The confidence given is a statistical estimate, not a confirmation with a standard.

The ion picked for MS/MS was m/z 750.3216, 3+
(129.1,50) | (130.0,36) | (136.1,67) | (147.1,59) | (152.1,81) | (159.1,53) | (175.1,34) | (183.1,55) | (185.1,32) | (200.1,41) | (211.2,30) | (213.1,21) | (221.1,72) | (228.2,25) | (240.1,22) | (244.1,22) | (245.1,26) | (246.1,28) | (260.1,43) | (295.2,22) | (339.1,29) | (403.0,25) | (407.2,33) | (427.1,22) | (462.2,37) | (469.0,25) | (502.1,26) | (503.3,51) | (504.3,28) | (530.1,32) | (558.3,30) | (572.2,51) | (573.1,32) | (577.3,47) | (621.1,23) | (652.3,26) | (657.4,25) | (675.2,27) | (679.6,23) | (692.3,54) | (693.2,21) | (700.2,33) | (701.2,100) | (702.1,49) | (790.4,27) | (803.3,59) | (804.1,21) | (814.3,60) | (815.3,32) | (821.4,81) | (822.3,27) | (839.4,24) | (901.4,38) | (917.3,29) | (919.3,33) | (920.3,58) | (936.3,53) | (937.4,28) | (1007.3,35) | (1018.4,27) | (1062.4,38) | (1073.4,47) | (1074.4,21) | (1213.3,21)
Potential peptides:
* KQEADELSGDASVEDDS[Phospho]FVK (prob. 0.99)
Error: +0.4 ppm | Intensity explained: 43% | Bonds covered: 10 of 19 | Organism: Mus musculus | Neutral mass: 2247.943 Da
Explained peaks:
147.1 y1
246.1 y2
675.2 y5
919.3 y7
1018.4 y8
839.4 y15²⁺
572.2 b5
701.2 b6
814.3 b7
901.4 b8
1073.4 b10
228.2 y2-H2O
462.2 y4-H3PO4
577.3 y5-H3PO4
692.3 y6-H3PO4
821.4 y7-H3PO4
920.3 y8-H3PO4
240.1 b2-NH3
129.1 y1-H2O or b2²⁺
790.4 y15-H3PO4²⁺ or y6
693.2 y6-H3PO4 isotope
702.1 b6 isotope
815.3 b7 isotope
822.3 y7-H3PO4 isotope
1074.4 b10 isotope

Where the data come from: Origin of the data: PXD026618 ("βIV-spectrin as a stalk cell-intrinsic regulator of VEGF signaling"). This sample is of Mus musculus origin. Sample conditions: material: endothelial cells; extract: phosphopeptide enrichment, TiO2. The measurements were made on Orbitrap Fusion Lumos. Low-resolution MS/MS; allow 0.5 m/z on fragment masses.